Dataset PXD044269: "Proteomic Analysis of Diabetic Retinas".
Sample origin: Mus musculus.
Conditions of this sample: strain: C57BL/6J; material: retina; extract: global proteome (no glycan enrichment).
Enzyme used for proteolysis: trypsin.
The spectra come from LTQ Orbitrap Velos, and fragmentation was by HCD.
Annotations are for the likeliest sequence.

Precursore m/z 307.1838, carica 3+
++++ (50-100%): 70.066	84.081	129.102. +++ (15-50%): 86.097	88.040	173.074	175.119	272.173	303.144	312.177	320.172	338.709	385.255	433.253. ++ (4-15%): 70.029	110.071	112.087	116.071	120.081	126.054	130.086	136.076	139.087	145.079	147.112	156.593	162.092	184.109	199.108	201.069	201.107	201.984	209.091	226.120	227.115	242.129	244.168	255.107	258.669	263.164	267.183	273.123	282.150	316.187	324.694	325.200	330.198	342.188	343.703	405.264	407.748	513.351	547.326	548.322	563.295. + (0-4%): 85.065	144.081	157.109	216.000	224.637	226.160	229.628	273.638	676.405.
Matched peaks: 70.066 imm. P, 84.081 imm. K-NH3, 86.097 imm. L/I, 88.040 a1, 112.087 imm. R-NH3, 129.102 y1-H2O, 130.086 y1-NH3, 136.076 imm. Y, 147.112 y1, 226.120 b2-H2O, 244.168 y2, 273.638 b4-NH3++, 282.150 b4++, 330.198 y5-NH3++, 338.709 y5++, 433.253 int YRL, 513.351 y4, 563.295 b4, 676.405 y5
Interpretation: DKYRLPK, 99%
Precursor mass error: +0.9 ppm
Explained intensity: 53%
Bonds covered: 5 of 6
Residues whose order the peaks leave open: D1-K2